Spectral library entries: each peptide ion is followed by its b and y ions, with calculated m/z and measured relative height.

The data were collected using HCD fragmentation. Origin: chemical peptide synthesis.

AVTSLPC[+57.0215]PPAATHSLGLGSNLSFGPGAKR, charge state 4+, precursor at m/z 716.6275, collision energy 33
171.1128	32 (b2)
175.1190	50 (y1)
264.6663	15 (y5^2)
272.1605	10 (b3)
293.1770	24 (y6^2)
303.2139	6 (y2)
359.1925	5 (b4)
366.7112	24 (y7^2)
374.2510	9 (y3)
410.2272	25 (y8^2)
431.2725	6 (y4)
466.7693	8 (y9^2)
523.7907	4 (y10^2)
528.3253	44 (y5)
567.3067	6 (y11^2)
569.3293	39 (b6)
585.3467	91 (y6)
595.8174	10 (y12^2)
652.3268	9 (b13^2)
680.0325	15 (y21^3)
680.8702	12 (y14^2)
712.3834	20 (y22^3)
729.3600	6 (b7)
732.4152	68 (y7)
737.4122	12 (y15^2)
765.7269	44 (y23^3)
780.9283	12 (y16^2)
819.4471	80 (y8)
826.4128	17 (b8)
837.4376	8 (b17^2)
849.4577	16 (y17^2)
899.9816	12 (y18^2)
909.4644	8 (b19^2)
932.5312	18 (y9)
966.4858	15 (b20^2)
1019.5450	100 (y21^2)
1068.0714	22 (y22^2)
1133.6062	11 (y11)
1140.0781	8 (b23^2)
1148.0868	50 (y23^2)
1190.6277	17 (y12)

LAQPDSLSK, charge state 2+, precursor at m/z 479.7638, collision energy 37
147.1128	30 (y1)
185.1284	35 (b2)
234.1448	37 (y2)
313.1870	8 (b3)
323.6740	8 (y6^2)
347.2289	15 (y3)
434.2609	32 (y4)
549.2878	18 (y5)
646.3406	100 (y6)
774.3992	5 (y7)
845.4363	13 (y8)

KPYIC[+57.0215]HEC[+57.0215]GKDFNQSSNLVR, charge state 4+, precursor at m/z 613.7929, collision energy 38
175.1190	33 (y1)
226.1550	9 (b2)
274.1874	15 (y2)
387.2714	13 (y3)
389.2183	2 (b3)
400.1996	4 (b6^2)
501.3144	25 (y4)
512.5638	2 (b12^3)
544.7363	3 (b8^2)
550.5781	3 (b13^3)
573.2469	14 (b9^2)
588.3464	66 (y5)
637.2944	2 (b10^2)
651.2857	3 (b16^3)
662.3331	7 (b5)
675.3784	100 (y6)
694.8079	6 (b11^2)
762.8648	7 (y13^2)
768.3421	8 (b12^2)
775.3564	8 (y19^3)
799.3920	5 (b6)
803.4370	32 (y7)
825.3636	4 (b13^2)
827.3861	3 (y14^2)
895.9156	8 (y15^2)
917.4799	15 (y8)
928.4346	5 (b7)
975.9309	7 (y16^2)
976.4249	9 (b16^2)
1032.4729	4 (y17^2)
1064.5483	10 (y9)
1145.4867	3 (b9)
1162.5310	6 (y19^2)
1179.5753	9 (y10)
1364.6917	3 (y12)

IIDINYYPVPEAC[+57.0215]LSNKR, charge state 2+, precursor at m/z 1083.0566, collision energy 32
175.1190	5 (y1)
227.1754	8 (b2)
303.2139	2 (y2)
342.2024	36 (b3)
417.2568	1 (y3)
455.2864	4 (b4)
504.2889	5 (y4)
537.7717	8 (y9^2)
569.3293	6 (b5)
587.3058	1 (y10^2)
617.3729	3 (y5)
635.8323	4 (y11^2)
717.3639	4 (y12^2)
732.3926	11 (b6)
777.4036	3 (y6)
798.8956	1 (y13^2)
848.4407	8 (y7)
855.9171	1 (y14^2)
895.4560	2 (b7)
912.4591	1 (y15^2)
969.9725	1 (y16^2)
977.4833	1 (y8)
992.5088	1 (b8)
1026.5145	1 (y17^2)
1074.5360	42 (y9)
1173.6045	4 (y10)
1270.6572	100 (y11)
1433.7206	24 (y12)
1596.7839	7 (y13)
1710.8268	7 (y14)
1938.9379	1 (y16)

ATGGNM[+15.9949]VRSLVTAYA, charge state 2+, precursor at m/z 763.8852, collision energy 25
173.0921	9 (b2)
253.1183	100 (y2)
324.1554	14 (y3)
401.1779	1 (b5)
425.2031	23 (y4)
445.7111	2 (b9^2)
502.2531	19 (b10^2)
524.2715	6 (y5)
548.2133	2 (b6)
551.7873	32 (b11^2)
602.3112	56 (b12^2)
620.8214	4 (y11^2)
637.8297	65 (b13^2)
647.2817	2 (b7)
719.3614	29 (b14^2)
728.3666	2 (y14^2)
803.3829	7 (b8)
880.4887	7 (y8)
890.4149	4 (b9)
979.5571	4 (y9)
1003.4990	19 (b10)
1102.5674	66 (b11)
1126.5925	2 (y10)
1203.6150	25 (b12)
1274.6521	61 (b13)
1354.6783	3 (y13)

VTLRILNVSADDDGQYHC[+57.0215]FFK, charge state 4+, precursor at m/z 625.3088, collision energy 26
147.1128	12 (y1)
201.1234	23 (b2)
294.1812	7 (y2)
348.7420	5 (b6^2)
405.7634	26 (b7^2)
441.2496	4 (y3)
455.2976	6 (b8^2)
470.3085	5 (b4)
498.8137	4 (b9^2)
501.5384	2 (y12^3)
543.7449	13 (y8^2)
583.3926	9 (b5)
601.2584	12 (y9^2)
658.7719	20 (y10^2)
696.4767	16 (b6)
716.2853	49 (y11^2)
729.0092	4 (y18^3)
738.3392	8 (y5)
751.8039	67 (y12^2)
766.7039	43 (y19^3)
795.3199	100 (y13^2)
800.3865	32 (y20^3)
810.5196	68 (b7)
844.8541	13 (y14^2)
880.9443	6 (b16^2)
901.4025	9 (y6)
901.8755	9 (y15^2)
909.5880	15 (b8)
996.6201	3 (b9)
1086.4825	7 (y8)
1201.5095	2 (y9)

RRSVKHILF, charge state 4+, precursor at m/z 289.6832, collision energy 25
166.0863	72 (y1)
255.4928	9 (b6^3)
293.1875	32 (b7^3)
314.2061	19 (b5^2)
330.8822	7 (b8^3)
382.7355	65 (b6^2)
439.2776	100 (b7^2)
499.3099	6 (b4)
627.4049	10 (b5)

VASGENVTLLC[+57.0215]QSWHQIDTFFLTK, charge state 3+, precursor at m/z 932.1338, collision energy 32
147.1128	51 (y1)
171.1128	94 (b2)
248.1605	99 (y2)
258.1448	22 (b3)
315.1663	16 (b4)
361.2445	61 (y3)
444.2089	14 (b5)
508.3130	48 (y4)
558.2518	33 (b6)
625.3324	10 (y10^2)
655.3813	18 (y5)
657.3203	20 (b7)
756.4291	40 (y6)
761.8881	15 (y12^2)
871.4520	43 (b9)
871.4560	43 (y7)
905.9307	51 (b16^2)
905.9327	51 (y14^2)
962.4727	59 (b17^2)
962.4747	59 (y15^2)
984.5360	48 (b10)
984.5400	48 (y8)
1019.0168	63 (y16^2)
1069.5406	100 (y17^2)
1112.5986	45 (y9)
1119.0748	14 (y18^2)
1176.0963	15 (y19^2)
1249.6576	65 (y10)
1312.6443	10 (y22^2)
1435.7368	23 (y11)
1522.7689	26 (y12)
1650.8275	17 (y13)
1810.8541	9 (b16)
1810.8582	9 (y14)

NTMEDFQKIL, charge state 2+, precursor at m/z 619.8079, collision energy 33
132.1019	34 (y1)
216.0979	100 (b2)
245.1860	35 (y2)
347.1384	17 (b3)
373.2809	52 (y3)
476.1810	11 (b4)
501.3395	9 (y4)
554.2606	11 (b9^2)
591.2079	18 (b5)
648.4079	9 (y5)
738.2763	19 (b6)
763.4349	16 (y6)
994.4299	14 (b8)
1023.5179	33 (y8)
1107.5139	9 (b9)

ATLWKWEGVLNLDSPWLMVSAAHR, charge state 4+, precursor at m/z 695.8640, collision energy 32
173.0921	24 (b2)
175.1190	22 (y1)
286.1761	9 (b3)
312.1779	11 (y2)
383.2150	16 (y3)
386.2001	8 (y7^2)
454.2521	28 (y4)
472.2554	9 (b4)
486.7505	6 (b8^2)
535.7819	7 (y9^2)
536.2847	13 (b9^2)
541.2841	86 (y5)
584.3082	65 (y10^2)
627.8242	46 (y11^2)
640.3525	79 (y6)
685.3377	32 (y12^2)
706.3903	7 (b12^2)
741.8798	23 (y13^2)
771.3930	100 (y7)
798.9012	25 (y14^2)
832.4266	6 (y21^3)
855.4432	18 (y15^2)
855.9461	14 (b15^2)
884.4771	62 (y8)
915.4723	12 (b7)
972.4938	37 (b8)
1070.5564	19 (y9)
1071.5621	62 (b9)
1167.6091	41 (y10)
1184.6462	10 (b10)
1254.6412	14 (y11)
1369.6681	13 (y12)

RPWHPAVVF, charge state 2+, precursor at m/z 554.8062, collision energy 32
166.0863	10 (y1)
254.1611	2 (b2)
265.1547	7 (y2)
289.1533	8 (b4^2)
337.6797	11 (b5^2)
373.1983	100 (b6^2)
422.7325	59 (b7^2)
440.2405	3 (b3)
472.2667	7 (b8^2)
532.3130	2 (y5)
577.2994	49 (b4)
745.3893	8 (b6)
844.4576	18 (b7)
943.5261	2 (b8)

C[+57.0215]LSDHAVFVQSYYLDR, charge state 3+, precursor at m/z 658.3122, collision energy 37
175.1190	100 (y1)
274.1220	8 (b2)
290.1459	13 (y2)
307.1236	24 (b5^2)
342.6421	26 (b6^2)
361.1540	11 (b3)
392.1763	14 (b7^2)
403.2299	26 (y3)
566.2933	57 (y4)
579.2740	7 (b10^2)
613.2399	18 (b5)
684.2770	55 (b6)
729.3566	38 (y5)
783.3454	65 (b7)
816.3887	85 (y6)
944.4472	38 (y7)
1029.4822	7 (b9)
1043.5156	15 (y8)
1190.5841	11 (y9)

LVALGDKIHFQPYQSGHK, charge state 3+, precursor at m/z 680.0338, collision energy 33
147.1128	16 (y1)
213.1598	82 (b2)
284.1717	7 (y2)
284.1969	41 (b3)
341.1932	7 (y3)
408.7036	4 (y7^2)
428.2252	17 (y4)
474.2873	3 (b9^2)
556.2838	8 (y5)
614.7965	14 (y10^2)
671.3386	9 (y11^2)
697.4243	3 (b7)
719.3471	8 (y6)
735.3860	30 (y12^2)
792.8995	5 (y13^2)
810.5084	3 (b8)
816.3999	100 (y7)
821.4102	49 (y14^2)
877.9523	22 (y15^2)
877.9648	22 (b16^2)
913.4708	79 (y16^2)
944.4584	9 (y8)
963.0051	8 (y17^2)
1091.5269	27 (y9)
1228.5858	38 (y10)
1341.6698	7 (y11)